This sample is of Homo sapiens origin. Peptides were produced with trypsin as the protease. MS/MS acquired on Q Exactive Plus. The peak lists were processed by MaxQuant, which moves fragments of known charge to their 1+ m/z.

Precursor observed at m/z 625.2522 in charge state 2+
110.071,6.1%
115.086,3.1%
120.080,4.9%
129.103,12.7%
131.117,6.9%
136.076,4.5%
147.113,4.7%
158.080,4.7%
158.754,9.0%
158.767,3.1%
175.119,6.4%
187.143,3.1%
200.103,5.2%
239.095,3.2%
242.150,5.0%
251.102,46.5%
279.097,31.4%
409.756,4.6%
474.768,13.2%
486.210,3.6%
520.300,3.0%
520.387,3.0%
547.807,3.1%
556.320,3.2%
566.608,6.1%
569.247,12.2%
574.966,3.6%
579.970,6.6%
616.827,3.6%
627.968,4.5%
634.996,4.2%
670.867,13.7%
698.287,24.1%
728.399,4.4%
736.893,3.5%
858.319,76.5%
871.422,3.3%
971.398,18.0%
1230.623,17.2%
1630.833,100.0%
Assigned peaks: 175.119 y1 +R, 569.247 y4 +YC[Carbamidomethyl]A, 698.287 y5 +E, 858.319 y6 +C[Carbamidomethyl], 971.398 y7 +I, 486.210 y7^2+, 279.097 b2 +DY, 251.102 a2, 136.076 immonium Y
Rank 1: DYIC[Carbamidomethyl]EYC[Carbamidomethyl]AR
Match probability: 0.99
Modifications: carbamidomethylation on C4 and carbamidomethylation on C7; Elemental formula: C52H76N14O18S2; Calculated mass: 1248.4903 Da; Precursor error: -0.4 ppm; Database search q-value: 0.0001; From protein: E3 ubiquitin-protein ligase ZFP91 (ZFP91, Q96JP5); Position in protein: 371-379; Residues the ladder does not order: D1-Y2, Y6-A8